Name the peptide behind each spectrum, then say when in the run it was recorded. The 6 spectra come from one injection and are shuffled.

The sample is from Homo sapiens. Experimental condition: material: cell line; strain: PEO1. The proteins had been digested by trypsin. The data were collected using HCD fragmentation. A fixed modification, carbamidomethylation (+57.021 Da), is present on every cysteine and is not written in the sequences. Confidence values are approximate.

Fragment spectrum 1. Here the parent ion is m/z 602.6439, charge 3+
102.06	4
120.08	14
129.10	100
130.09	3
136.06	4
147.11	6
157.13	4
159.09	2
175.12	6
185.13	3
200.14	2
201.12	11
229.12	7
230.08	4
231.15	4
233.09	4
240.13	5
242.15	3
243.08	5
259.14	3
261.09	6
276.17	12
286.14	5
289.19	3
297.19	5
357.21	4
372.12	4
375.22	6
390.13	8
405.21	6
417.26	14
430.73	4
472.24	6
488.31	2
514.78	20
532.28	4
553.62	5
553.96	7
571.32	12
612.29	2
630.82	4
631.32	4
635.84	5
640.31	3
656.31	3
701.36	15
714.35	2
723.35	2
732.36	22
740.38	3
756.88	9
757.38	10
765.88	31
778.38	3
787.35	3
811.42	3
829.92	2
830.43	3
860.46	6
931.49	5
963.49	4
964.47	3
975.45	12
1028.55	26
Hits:
- FKEMELPAKEADKNR (99%)
Fragment matches:
102.06	4	imm. E
120.08	14	imm. F
129.10	100	n/a
130.09	3	n/a
136.06	4	n/a
147.11	6	n/a
157.13	4	n/a
159.09	2	n/a
175.12	6	y1
185.13	3	n/a
200.14	2	internal-AK
201.12	11	n/a
229.12	7	n/a
230.08	4	n/a
231.15	4	n/a
233.09	4	internal-EM-CO
240.13	5	n/a
242.15	3	n/a
243.08	5	internal-EM-H2O
259.14	3	b2-NH3
261.09	6	internal-EM
276.17	12	b2
286.14	5	n/a
289.19	3	n/a
297.19	5	internal-PAK
357.21	4	n/a
372.12	4	internal-EME-H2O
375.22	6	n/a
390.13	8	internal-EME
405.21	6	b3
417.26	14	y3
430.73	4	y7^2
472.24	6	n/a
488.31	2	n/a
514.78	20	y9^2
532.28	4	y4
553.62	5	y14^3
553.96	7	y14^3 M+1
571.32	12	y10^2
612.29	2	n/a
630.82	4	n/a
631.32	4	n/a
635.84	5	y11^2
640.31	3	n/a
656.31	3	n/a
701.36	15	y12^2
714.35	2	y6-H2O
723.35	2	n/a
732.36	22	y6
740.38	3	n/a
756.88	9	y13-H2O^2
757.38	10	y13-H2O^2 M+1
765.88	31	y13^2
778.38	3	b6
787.35	3	n/a
811.42	3	n/a
829.92	2	y14^2
830.43	3	n/a
860.46	6	y7
931.49	5	y8
963.49	4	n/a
964.47	3	n/a
975.45	12	n/a
1028.55	26	y9
tR = 95.8 min

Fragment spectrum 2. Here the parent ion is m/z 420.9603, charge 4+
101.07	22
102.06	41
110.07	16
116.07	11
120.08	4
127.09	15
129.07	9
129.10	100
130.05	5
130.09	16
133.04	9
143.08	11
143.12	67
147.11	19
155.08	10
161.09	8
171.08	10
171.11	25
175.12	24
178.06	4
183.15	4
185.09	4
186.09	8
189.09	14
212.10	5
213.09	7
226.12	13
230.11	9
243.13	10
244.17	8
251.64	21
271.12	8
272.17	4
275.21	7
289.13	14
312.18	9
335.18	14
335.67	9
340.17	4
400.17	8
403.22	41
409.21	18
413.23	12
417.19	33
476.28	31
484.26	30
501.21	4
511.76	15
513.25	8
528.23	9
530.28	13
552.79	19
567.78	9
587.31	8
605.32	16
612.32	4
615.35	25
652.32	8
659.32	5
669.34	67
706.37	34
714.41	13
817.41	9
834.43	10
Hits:
- CKQLESTQTESNKK (99%)
Fragment matches:
101.07	22	imm. Q
102.06	41	imm. E
110.07	16	n/a
116.07	11	n/a
120.08	4	n/a
127.09	15	n/a
129.07	9	n/a
129.10	100	y1-H2O
130.05	5	n/a
130.09	16	y1-NH3
133.04	9	a1
143.08	11	n/a
143.12	67	n/a
147.11	19	y1
155.08	10	n/a
161.09	8	n/a
171.08	10	n/a
171.11	25	n/a
175.12	24	n/a
178.06	4	n/a
183.15	4	n/a
185.09	4	n/a
186.09	8	n/a
189.09	14	n/a
212.10	5	n/a
213.09	7	n/a
226.12	13	n/a
230.11	9	n/a
243.13	10	n/a
244.17	8	n/a
251.64	21	n/a
271.12	8	b2-H2O
272.17	4	n/a
275.21	7	y2
289.13	14	b2
312.18	9	n/a
335.18	14	n/a
335.67	9	n/a
340.17	4	n/a
400.17	8	b3-NH3
403.22	41	n/a
409.21	18	y7-NH3^2
413.23	12	n/a
417.19	33	b3
476.28	31	y4
484.26	30	n/a
501.21	4	n/a
511.76	15	y9^2
513.25	8	b4-NH3
528.23	9	n/a
530.28	13	b4
552.79	19	n/a
567.78	9	n/a
587.31	8	y5-H2O
605.32	16	y5
612.32	4	n/a
615.35	25	n/a
652.32	8	n/a
659.32	5	b5
669.34	67	n/a
706.37	34	y6
714.41	13	n/a
817.41	9	y7-NH3
834.43	10	y7
tR = 26.2 min

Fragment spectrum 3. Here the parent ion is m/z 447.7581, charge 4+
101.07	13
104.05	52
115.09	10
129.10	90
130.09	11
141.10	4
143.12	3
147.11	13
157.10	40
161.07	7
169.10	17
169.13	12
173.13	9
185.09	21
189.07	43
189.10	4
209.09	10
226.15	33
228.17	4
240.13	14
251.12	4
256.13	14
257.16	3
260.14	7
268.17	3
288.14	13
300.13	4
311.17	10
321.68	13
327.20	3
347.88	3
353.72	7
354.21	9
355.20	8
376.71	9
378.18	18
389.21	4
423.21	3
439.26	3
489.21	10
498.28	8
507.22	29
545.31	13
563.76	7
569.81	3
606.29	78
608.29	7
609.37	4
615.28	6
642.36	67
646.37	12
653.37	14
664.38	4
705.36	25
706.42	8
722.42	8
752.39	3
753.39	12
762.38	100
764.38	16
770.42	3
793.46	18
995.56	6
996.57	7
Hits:
- SPAVKPAAAPKQPVGGGQK (99%)
Fragment matches:
101.07	13	imm. Q
104.05	52	n/a
115.09	10	n/a
129.10	90	y1-H2O
130.09	11	y1-NH3
141.10	4	n/a
143.12	3	n/a
147.11	13	y1
157.10	40	a2
161.07	7	n/a
169.10	17	n/a
169.13	12	n/a
173.13	9	n/a
185.09	21	b2
189.07	43	n/a
189.10	4	n/a
209.09	10	n/a
226.15	33	n/a
228.17	4	n/a
240.13	14	internal-PAA
251.12	4	n/a
256.13	14	b3
257.16	3	y2-H2O
260.14	7	n/a
268.17	3	internal-PAV
288.14	13	n/a
300.13	4	internal-GGGQ
311.17	10	internal-PAAA
321.68	13	y7^2
327.20	3	a4
347.88	3	n/a
353.72	7	n/a
354.21	9	internal-PKQ
355.20	8	b4
376.71	9	n/a
378.18	18	n/a
389.21	4	y4
423.21	3	n/a
439.26	3	n/a
489.21	10	n/a
498.28	8	y10^2
507.22	29	n/a
545.31	13	y6
563.76	7	n/a
569.81	3	n/a
606.29	78	n/a
608.29	7	n/a
609.37	4	n/a
615.28	6	n/a
642.36	67	y7
646.37	12	n/a
653.37	14	y14^2
664.38	4	n/a
705.36	25	n/a
706.42	8	n/a
722.42	8	b8
752.39	3	n/a
753.39	12	y8-NH3
762.38	100	n/a
764.38	16	n/a
770.42	3	y8
793.46	18	b9
995.56	6	y10
996.57	7	y10 M+1
tR = 70.1 min

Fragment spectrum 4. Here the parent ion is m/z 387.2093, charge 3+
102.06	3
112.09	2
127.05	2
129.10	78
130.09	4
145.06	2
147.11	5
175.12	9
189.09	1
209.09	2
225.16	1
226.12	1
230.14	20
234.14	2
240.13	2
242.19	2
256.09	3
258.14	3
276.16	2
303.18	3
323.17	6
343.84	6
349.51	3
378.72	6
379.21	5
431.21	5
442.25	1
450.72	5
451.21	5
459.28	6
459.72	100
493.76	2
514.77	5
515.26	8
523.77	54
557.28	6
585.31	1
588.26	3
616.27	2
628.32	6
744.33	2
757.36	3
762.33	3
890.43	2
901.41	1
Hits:
- IKGSEADRQR (99%)
Fragment matches:
102.06	3	imm. E
112.09	2	imm. R-NH3
127.05	2	internal-GS-H2O
129.10	78	n/a
130.09	4	n/a
145.06	2	internal-GS
147.11	5	n/a
175.12	9	y1
189.09	1	n/a
209.09	2	n/a
225.16	1	b2-NH3
226.12	1	n/a
230.14	20	y3^2
234.14	2	n/a
240.13	2	n/a
242.19	2	b2
256.09	3	n/a
258.14	3	b5^2
276.16	2	n/a
303.18	3	y2
323.17	6	y5^2
343.84	6	n/a
349.51	3	y9^3
378.72	6	n/a
379.21	5	n/a
431.21	5	y7^2
442.25	1	y3-NH3
450.72	5	y8-H2O^2
451.21	5	y8-NH3^2
459.28	6	y3
459.72	100	y8^2
493.76	2	n/a
514.77	5	y9-H2O^2
515.26	8	y9-NH3^2
523.77	54	y9^2
557.28	6	y4-NH3
585.31	1	n/a
588.26	3	n/a
616.27	2	n/a
628.32	6	y5-NH3
744.33	2	n/a
757.36	3	y6-NH3
762.33	3	n/a
890.43	2	n/a
901.41	1	y8-NH3
tR = 17.9 min

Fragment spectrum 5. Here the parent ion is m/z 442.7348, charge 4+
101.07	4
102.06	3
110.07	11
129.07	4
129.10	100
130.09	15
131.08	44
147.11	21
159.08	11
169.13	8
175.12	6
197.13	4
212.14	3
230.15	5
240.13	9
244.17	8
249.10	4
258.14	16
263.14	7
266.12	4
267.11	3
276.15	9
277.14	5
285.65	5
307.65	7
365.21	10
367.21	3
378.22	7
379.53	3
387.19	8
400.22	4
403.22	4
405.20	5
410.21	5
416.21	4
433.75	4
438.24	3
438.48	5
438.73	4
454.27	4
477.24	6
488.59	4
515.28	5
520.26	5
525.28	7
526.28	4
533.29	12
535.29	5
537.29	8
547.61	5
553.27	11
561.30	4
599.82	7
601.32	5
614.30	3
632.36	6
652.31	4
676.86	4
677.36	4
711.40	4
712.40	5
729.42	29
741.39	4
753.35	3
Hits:
- SAKEHQETKPVKEEK (99%)
Fragment matches:
101.07	4	imm. Q
102.06	3	imm. E
110.07	11	imm. H
129.07	4	n/a
129.10	100	y1-H2O
130.09	15	y1-NH3
131.08	44	a2
147.11	21	y1
159.08	11	b2
169.13	8	internal-PV-CO
175.12	6	n/a
197.13	4	internal-PV
212.14	3	internal-TK-H2O
230.15	5	internal-TK
240.13	9	n/a
244.17	8	n/a
249.10	4	internal-EH-H2O
258.14	16	y2-H2O
263.14	7	n/a
266.12	4	internal-HQ
267.11	3	internal-EH
276.15	9	y2
277.14	5	b5^2
285.65	5	n/a
307.65	7	n/a
365.21	10	y6^2
367.21	3	n/a
378.22	7	n/a
379.53	3	b10^3
387.19	8	y3-H2O
400.22	4	n/a
403.22	4	y13^4
405.20	5	y3
410.21	5	n/a
416.21	4	b4
433.75	4	n/a
438.24	3	parent-H2O^4
438.48	5	parent-NH3^4
438.73	4	parent-NH3^4 M+1
454.27	4	internal-PVKE
477.24	6	n/a
488.59	4	n/a
515.28	5	y4-H2O
520.26	5	b9^2
525.28	7	a5
526.28	4	n/a
533.29	12	y4
535.29	5	n/a
537.29	8	y13^3
547.61	5	n/a
553.27	11	b5
561.30	4	n/a
599.82	7	y10-NH3^2
601.32	5	n/a
614.30	3	n/a
632.36	6	y5
652.31	4	n/a
676.86	4	y11^2
677.36	4	y11^2 M+1
711.40	4	y6-H2O
712.40	5	n/a
729.42	29	y6
741.39	4	y12^2
753.35	3	n/a
tR = 18.0 min

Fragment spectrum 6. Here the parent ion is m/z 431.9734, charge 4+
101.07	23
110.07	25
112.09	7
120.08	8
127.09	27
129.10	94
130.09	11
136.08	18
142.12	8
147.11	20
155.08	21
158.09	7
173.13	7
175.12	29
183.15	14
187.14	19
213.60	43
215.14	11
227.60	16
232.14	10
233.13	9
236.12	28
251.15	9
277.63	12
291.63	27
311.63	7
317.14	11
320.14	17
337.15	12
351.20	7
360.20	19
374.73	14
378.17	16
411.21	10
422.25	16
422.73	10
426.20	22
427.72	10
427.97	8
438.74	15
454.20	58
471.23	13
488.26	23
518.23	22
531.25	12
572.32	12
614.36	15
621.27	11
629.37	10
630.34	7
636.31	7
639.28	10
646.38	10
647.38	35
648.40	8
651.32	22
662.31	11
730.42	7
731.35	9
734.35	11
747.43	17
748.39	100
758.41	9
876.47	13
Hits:
- RCHQGPIKPYQQGR (99%)
Fragment matches:
101.07	23	imm. Q
110.07	25	imm. H
112.09	7	imm. R-NH3
120.08	8	n/a
127.09	27	internal-GP-CO
129.10	94	n/a
130.09	11	n/a
136.08	18	imm. Y
142.12	8	n/a
147.11	20	n/a
155.08	21	internal-GP
158.09	7	y1-NH3
173.13	7	n/a
175.12	29	y1
183.15	14	n/a
187.14	19	n/a
213.60	43	n/a
215.14	11	n/a
227.60	16	b3^2
232.14	10	y2
233.13	9	n/a
236.12	28	y4-NH3^2
251.15	9	n/a
277.63	12	n/a
291.63	27	b4^2
311.63	7	b5-NH3^2
317.14	11	b2
320.14	17	b5^2
337.15	12	n/a
351.20	7	n/a
360.20	19	y3
374.73	14	n/a
378.17	16	n/a
411.21	10	n/a
422.25	16	n/a
422.73	10	n/a
426.20	22	a3
427.72	10	parent-NH3^4
427.97	8	parent-NH3^4 M+1
438.74	15	y7^2
454.20	58	b3
471.23	13	y4-NH3
488.26	23	y4
518.23	22	n/a
531.25	12	n/a
572.32	12	y10^2
614.36	15	n/a
621.27	11	b5-H2O
629.37	10	n/a
630.34	7	n/a
636.31	7	n/a
639.28	10	b5
646.38	10	n/a
647.38	35	n/a
648.40	8	n/a
651.32	22	y5
662.31	11	n/a
730.42	7	n/a
731.35	9	y6-NH3
734.35	11	n/a
747.43	17	n/a
748.39	100	n/a
758.41	9	n/a
876.47	13	y7
tR = 47.2 min